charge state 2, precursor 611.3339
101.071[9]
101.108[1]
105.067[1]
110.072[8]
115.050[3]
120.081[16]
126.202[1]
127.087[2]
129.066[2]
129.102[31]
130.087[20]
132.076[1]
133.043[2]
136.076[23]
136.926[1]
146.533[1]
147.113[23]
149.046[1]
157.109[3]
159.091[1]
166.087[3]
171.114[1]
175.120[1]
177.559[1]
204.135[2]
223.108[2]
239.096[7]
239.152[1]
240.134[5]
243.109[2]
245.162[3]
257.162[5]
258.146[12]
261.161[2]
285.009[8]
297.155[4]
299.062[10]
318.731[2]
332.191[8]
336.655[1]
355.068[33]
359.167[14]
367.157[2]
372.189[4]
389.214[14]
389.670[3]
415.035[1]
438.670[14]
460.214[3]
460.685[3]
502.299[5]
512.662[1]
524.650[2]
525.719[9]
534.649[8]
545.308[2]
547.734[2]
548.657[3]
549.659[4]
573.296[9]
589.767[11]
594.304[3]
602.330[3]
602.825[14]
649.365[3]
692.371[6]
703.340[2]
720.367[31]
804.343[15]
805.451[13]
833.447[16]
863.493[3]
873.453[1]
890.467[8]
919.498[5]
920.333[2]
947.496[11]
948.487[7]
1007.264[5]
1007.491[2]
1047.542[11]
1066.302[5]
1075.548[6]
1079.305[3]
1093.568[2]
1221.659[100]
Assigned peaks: 1221.659 precursor, 720.367 b6, 129.102 y1-H2O, 147.113 y1, 130.087 y1-NH3, 833.447 b7, 120.081 immonium F, 602.825 precursor-NH3++, 359.167 b3, 389.214 y4, 805.451 a7, 258.146 y2-NH3, 947.496 b9, 1047.542 y10-H2O, 573.296 b5, 101.071 immonium Q, 332.191 y3, 890.467 b8, 1075.548 b10, 692.371 a6, 502.299 y5, 919.498 a9, 257.162 y2-H2O, 372.189 y4-NH3, 602.330 precursor-H2O++, 460.214 b4, 649.365 y6, 863.493 y8, 703.340 b6-NH3, 243.109 int. GGQ, 873.453 b8-NH3, 101.108 immonium K
Match: RSDTLFLGGQK
ID confidence: 99%
Modified residues: none; Chemical formula: C53H88N16O17; Calculated mass: 1220.6513 Da; Precursor mass error: +1.6 ppm; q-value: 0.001; Protein match: T-complex protein 1 subunit alpha (DASC09_004900, A0AAV5QFC7); Position in protein: 9-19; Precursor neutral mass: 1220.653 Da; Termini: one end was not made by the enzyme

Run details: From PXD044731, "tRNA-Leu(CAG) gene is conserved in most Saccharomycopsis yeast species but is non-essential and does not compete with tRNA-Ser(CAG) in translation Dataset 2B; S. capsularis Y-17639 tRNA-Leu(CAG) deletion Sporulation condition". Organism(s): Saccharomycopsis capsularis. Experimental condition: strain: NRRL Y-17639; genotype: tRNA-Leu(CAG) deletion; material: cells; treatment: sporulation condition; medium: YM agar; time: 24 days at 25 °C. Protease used: trypsin. Acquisition instrument: Q Exactive. The peak lists were processed by MaxQuant, which moves fragments of known charge to their 1+ m/z.